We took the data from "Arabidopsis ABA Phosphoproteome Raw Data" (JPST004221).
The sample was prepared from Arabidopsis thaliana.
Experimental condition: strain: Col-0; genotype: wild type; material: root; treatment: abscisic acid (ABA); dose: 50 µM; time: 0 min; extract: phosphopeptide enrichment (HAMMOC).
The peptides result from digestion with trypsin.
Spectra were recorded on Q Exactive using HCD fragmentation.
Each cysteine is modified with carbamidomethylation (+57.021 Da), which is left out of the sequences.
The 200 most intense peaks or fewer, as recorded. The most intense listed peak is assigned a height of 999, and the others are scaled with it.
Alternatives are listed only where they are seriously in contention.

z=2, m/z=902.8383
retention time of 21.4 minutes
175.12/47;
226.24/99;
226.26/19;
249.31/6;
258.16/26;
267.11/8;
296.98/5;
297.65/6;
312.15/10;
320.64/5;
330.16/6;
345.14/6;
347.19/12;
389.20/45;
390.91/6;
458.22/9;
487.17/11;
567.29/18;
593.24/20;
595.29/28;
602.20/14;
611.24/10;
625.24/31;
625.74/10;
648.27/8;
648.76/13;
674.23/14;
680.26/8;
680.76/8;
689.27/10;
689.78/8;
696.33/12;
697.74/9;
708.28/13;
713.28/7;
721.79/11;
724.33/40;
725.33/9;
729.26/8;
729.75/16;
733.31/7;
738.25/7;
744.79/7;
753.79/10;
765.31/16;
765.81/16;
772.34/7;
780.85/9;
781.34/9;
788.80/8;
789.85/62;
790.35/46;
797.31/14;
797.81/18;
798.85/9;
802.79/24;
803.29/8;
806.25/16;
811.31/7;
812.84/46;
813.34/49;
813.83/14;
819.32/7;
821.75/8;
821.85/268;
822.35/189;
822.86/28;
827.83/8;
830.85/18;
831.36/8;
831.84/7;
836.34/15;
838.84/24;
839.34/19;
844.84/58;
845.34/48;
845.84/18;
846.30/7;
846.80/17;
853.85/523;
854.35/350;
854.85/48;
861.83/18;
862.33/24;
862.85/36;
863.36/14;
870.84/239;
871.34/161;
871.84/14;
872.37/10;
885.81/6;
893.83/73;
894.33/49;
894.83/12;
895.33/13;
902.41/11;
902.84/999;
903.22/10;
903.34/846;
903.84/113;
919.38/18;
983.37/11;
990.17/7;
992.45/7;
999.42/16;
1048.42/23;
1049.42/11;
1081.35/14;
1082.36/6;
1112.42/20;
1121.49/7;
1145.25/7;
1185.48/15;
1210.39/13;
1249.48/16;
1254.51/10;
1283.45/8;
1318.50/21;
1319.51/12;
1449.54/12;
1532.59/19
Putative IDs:
- ISEQHEM[+15.9949]QGM[+15.9949]DMT[+79.9663]R: very high
Calculated mass: 1803.6627 Da
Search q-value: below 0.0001
Measured neutral mass: 1803.662 Da
Interpreted peaks:
ion	m/z
y1	175.12
y2-H3PO4	258.16
internal-HE	267.11
b3-H2O	312.15
b3	330.16
internal-SEQ	345.14
y3-H3PO4	389.20
b4	458.22
y3	487.17
a5	567.29
b10-H2O 2+	593.24
b5	595.29
y4	602.20
y10-H3PO4 2+	625.24
y10-H3PO4 2+ isotope	625.74
y10 2+	674.23
y11-H3PO4 2+	689.27
y11-H3PO4 2+ isotope	689.78
a6	696.33
y6-H3PO4	708.28
b6	724.33
b6 isotope	725.33
y11-H2O 2+	729.26
y11-NH3 2+	729.75
y11 2+	738.25
y12-H3PO4 2+	753.79
y13-H3PO4 2+	797.31
y13-H3PO4 2+ isotope	797.81
y12 2+	802.79
y12 2+ isotope	803.29
y6	806.25
y7-H3PO4	836.34
y13 2+	846.30
precursor-H3PO4 2+	853.85
precursor-H3PO4 2+ isotope	854.35
precursor-H3PO4 2+ 2nd isotope	854.85
precursor-CH4SO 2+	870.84
precursor-CH4SO 2+ isotope	871.34
precursor-CH4SO 2+ 2nd isotope	871.84
precursor-H2O 2+	893.83
precursor-H2O 2+ isotope	894.33
precursor-H2O 2+ 2nd isotope	894.83
precursor-H2O 2+ 3rd isotope	895.33
precursor 2+	902.84
precursor 2+ isotope	903.34
precursor 2+ 2nd isotope	903.84
y8-H3PO4	983.37
b8	999.42
y8	1081.35
y8 isotope	1082.36
y9-H3PO4	1112.42
y9	1210.39
y10-H3PO4	1249.48
b11-CH4SO	1254.51
y10-CH4SO	1283.45
b11	1318.50
b11 isotope	1319.51
b12	1449.54
b13-H3PO4	1532.59